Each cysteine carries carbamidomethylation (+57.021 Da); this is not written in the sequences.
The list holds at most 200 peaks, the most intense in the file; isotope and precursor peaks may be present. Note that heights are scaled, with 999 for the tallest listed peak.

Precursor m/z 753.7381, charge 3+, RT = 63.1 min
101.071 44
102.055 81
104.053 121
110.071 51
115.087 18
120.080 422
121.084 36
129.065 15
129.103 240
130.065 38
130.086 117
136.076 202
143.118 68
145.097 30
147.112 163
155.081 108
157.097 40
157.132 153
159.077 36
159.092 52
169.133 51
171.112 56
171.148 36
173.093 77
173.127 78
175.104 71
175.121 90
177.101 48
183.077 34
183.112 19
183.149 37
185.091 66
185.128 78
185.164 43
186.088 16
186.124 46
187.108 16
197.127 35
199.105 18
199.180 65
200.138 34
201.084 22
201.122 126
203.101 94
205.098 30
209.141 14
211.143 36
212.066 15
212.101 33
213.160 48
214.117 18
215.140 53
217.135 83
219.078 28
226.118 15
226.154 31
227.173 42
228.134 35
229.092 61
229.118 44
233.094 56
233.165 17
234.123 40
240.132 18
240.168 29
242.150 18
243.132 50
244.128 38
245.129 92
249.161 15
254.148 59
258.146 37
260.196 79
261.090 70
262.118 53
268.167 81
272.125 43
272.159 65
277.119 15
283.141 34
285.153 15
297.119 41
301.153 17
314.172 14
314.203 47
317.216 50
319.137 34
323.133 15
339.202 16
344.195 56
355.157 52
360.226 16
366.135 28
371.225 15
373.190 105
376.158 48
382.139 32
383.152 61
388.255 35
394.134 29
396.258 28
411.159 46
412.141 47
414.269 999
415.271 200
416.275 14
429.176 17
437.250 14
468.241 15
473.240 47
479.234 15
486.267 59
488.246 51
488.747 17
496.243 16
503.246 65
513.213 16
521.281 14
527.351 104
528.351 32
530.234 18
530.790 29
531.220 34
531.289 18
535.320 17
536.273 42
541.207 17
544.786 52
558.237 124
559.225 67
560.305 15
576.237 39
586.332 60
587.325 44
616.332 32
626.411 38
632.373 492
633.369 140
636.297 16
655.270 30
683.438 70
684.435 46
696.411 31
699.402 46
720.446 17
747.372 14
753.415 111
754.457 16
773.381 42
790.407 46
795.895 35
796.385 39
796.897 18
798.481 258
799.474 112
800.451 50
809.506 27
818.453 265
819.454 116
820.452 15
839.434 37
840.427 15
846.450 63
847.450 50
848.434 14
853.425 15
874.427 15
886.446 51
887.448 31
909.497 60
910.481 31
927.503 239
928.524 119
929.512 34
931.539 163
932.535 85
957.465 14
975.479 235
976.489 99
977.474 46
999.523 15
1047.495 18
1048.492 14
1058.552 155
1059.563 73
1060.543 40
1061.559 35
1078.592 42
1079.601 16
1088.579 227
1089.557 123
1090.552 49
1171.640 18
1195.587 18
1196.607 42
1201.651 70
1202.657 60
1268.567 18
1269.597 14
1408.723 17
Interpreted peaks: y1 +K (147.112) | y2 +I (260.196) | y3 +G (317.216) | y4 +P (414.269) | y5 +I (527.351) | y6 +V (626.411) | y7 +G (683.438) | y8 +N[Deamidated] (798.481) | y9 +E (927.503) | y10 +M (1058.552) | y11 +L (1171.640) | y11^2 (586.332) | b2 +TT (203.101) | b5 +DGK (503.246) | b7 +PF (747.372) | b8 +V (846.450) | b9 +E (975.479) | b9^2 (488.246) | b10 +L (1088.579) | b10^2 (544.786) | b11 +L (1201.651) | y1-H2O (129.103) | y1-NH3 (130.086) | y4-H2O (396.258) | y9-H2O (909.497) | y9-NH3 (910.481) | b2-H2O (185.091) | b9-H2O (957.465) | b9-H2O^2 (479.234) | b10-NH3^2 (536.273) | a2 (175.104) | int. GI-CO (143.118) | int. PG (155.081) | int. GV (157.097) | int. GI (171.112) | int. IP-CO (183.149) | int. VI-CO (185.164) | int. GK (186.124) | int. LL-CO (199.180) | int. VE-CO (201.122) | int. IP (211.143) | int. VI (213.160) | int. EL-CO (215.140) | int. PF-CO (217.135) | int. KP (226.154) | int. LL (227.173) | int. VE (229.118) | int. ME-CO (233.094) | int. EL (243.132) | int. PF (245.129) | int. ME (261.090) | int. IPG (268.167) | int. N[Deamidated]GV (272.125) | int. DGK (301.153) | int. PFV (344.195) | int. PFVE (473.240) | int. PFVELL (699.402) | immonium E (102.055) | immonium M (104.053) | immonium F (120.080) | immonium F+i (121.084) | y4+i (415.271) | y4+2i (416.275) | b9^2+i (488.747) | y5+i (528.351) | b8+i (847.450) | b9+i (976.489) | y10+i (1059.563) | b11+i (1202.657)
Proposed peptide: TTDGKPFVELLMEN[Deamidated]GVIPGIK (0.99)
Formula: C102H167N23O32S; Monoisotopic mass: 2258.1868 Da; Bonds covered: 16 of 20; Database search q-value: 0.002; Protein's organism: Arabidopsis thaliana; Precursor neutral mass: 2258.192 Da

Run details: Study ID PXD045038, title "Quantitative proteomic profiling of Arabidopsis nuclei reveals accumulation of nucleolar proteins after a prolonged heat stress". Sample source (organism): Arabidopsis thaliana. Experimental condition: strain: Col-0; material: seedling nuclei; time: 15-day-old seedlings; medium: MS medium with 1% sucrose; extract: nuclear protein extract. Digestion protease: trypsin. Instrument = Q Exactive Plus.